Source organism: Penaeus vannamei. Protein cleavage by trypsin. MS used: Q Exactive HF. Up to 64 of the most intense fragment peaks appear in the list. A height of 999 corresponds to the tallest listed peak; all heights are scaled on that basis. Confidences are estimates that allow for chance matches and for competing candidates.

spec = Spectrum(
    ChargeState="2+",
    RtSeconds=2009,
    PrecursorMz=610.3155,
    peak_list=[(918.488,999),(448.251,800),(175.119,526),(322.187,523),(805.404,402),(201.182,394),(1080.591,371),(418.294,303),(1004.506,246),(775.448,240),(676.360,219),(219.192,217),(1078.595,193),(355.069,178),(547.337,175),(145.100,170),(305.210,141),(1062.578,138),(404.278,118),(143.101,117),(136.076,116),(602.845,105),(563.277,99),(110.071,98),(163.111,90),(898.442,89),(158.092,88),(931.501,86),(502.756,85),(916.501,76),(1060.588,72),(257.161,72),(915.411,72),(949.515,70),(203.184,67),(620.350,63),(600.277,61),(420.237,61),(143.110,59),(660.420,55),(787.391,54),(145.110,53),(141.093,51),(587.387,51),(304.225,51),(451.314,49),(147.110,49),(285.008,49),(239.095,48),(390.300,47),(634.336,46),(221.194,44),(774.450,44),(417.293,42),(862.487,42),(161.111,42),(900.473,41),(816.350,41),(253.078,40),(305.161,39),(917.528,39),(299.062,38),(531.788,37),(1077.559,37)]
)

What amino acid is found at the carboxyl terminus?
Residue: arginine (R).

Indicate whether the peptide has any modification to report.
Yep: an iTRAQ 8-plex tag on the N-terminus.

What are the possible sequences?
[+304.2054]-VTDYDFR, 0.85

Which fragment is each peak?
175.119 → y1
322.187 → y2
600.277 → y4
816.350 → y6
404.278 → b1
620.350 → b3
898.442 → b5
158.092 → y1-17
305.161 → y2-17
136.076 → Imm-Y
305.210 → intact tag